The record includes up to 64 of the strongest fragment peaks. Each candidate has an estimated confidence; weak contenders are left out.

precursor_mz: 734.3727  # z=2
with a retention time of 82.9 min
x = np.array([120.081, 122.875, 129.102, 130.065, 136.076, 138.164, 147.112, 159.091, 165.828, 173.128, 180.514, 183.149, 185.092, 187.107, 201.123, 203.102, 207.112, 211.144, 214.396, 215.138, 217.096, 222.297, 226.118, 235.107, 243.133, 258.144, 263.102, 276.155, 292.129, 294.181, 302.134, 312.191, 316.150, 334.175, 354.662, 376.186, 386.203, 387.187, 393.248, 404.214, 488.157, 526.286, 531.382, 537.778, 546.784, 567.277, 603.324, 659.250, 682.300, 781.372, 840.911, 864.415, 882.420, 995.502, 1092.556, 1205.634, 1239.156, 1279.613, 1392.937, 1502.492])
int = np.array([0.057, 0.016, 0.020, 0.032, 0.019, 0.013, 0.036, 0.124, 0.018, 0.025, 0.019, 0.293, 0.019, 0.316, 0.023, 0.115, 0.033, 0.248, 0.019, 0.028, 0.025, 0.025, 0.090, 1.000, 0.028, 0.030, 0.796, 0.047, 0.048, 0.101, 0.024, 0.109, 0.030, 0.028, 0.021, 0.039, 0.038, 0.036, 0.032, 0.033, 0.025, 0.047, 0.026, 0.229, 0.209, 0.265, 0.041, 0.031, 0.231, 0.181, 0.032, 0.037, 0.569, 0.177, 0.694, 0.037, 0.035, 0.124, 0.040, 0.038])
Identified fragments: 120.081: F immonium | 129.102: y1-18 | 136.076: Y immonium | 147.112: y1 | 173.128: TV-28 internal | 183.149: LP-28 internal | 201.123: TV internal | 211.144: LP internal | 215.138: LT internal | 235.107: a2 | 258.144: y2-18 | 263.102: b2 | 276.155: y2 | 292.129: YQ internal | 294.181: PLT-18 internal | 312.191: PLT internal | 316.150: TVD internal | 376.186: b3 | 386.203: y3-18 | 387.187: y3-17 | 404.214: y3 | 526.286: PLTVD internal | 537.778: y9-18^2 | 546.784: y9^2 | 567.277: y4 | 603.324: y10^2 | 682.300: y5 | 781.372: y6 | 864.415: y7-18 | 882.420: y7 | 995.502: y8 | 1092.556: y9 | 1205.634: y10
Best match: DFLPLTVDYQEK
Chance of being right: 0.99
Mods: none
Precursor mass error: +1.0 ppm
Bond coverage: 10 of 11
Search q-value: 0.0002
Source protein: Polyribonucleotide nucleotidyltransferase (pnp, A0A2K8U6C0)
Protein positions: 56-67
Precursor neutral mass: 1466.731 Da
Order taken from the database: D1-F2

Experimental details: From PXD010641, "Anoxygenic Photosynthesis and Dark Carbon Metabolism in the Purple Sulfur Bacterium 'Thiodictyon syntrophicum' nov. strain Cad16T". Sample: Candidatus Thiodictyon syntrophicum str. Cad16. Sample details: strain: Cad16T; genome: GCA_002813775.1; material: cells from in situ dialysis bag culture; medium: autotrophic Pfennig's medium II; setting: Lake Cadagno chemocline, in situ. The digesting enzyme was trypsin. Note that the data were acquired on Q Exactive with HCD fragmentation.